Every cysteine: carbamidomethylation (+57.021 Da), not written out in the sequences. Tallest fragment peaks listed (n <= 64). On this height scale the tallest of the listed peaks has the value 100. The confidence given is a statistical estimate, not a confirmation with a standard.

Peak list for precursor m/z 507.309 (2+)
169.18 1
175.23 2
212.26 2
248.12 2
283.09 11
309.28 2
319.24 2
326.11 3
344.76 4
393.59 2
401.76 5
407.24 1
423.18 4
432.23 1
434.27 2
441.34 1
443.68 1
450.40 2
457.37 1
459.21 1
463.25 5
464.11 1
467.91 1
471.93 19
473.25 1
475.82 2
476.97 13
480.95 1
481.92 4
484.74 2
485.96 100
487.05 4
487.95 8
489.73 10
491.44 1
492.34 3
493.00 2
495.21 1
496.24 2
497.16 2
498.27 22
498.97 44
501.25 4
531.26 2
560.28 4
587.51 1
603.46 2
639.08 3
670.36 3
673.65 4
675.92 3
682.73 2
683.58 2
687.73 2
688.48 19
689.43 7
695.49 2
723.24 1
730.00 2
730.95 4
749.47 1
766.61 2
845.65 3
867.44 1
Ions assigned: parent-H2O 2+ (498.27)
Interpretation: [Acetyl]-IKEKAVQR (very likely)
PTMs: acetylation on the N-terminus
Calculated mass: 1012.6029 Da
Explained intensity: 6%
Bonds covered: 0 of 7
From protein: Aldose reductase-related protein 2 (Akr1b8, P45377)
Residues: 63-70
Taxon: Mus musculus
Neutral mass: 1012.603 Da
Order taken from the database: I1-R8

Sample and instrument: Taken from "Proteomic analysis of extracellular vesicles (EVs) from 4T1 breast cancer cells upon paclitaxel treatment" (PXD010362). Sample from Mus musculus. Recorded for this sample: strain: 4T1; material: extracellular vesicles; treatment: vehicle (cremophor); time: 72 h; medium: EV-depleted medium with 5% FBS. Recorded on LTQ Orbitrap Elite. Expect fragment mass errors of up to 0.5 m/z.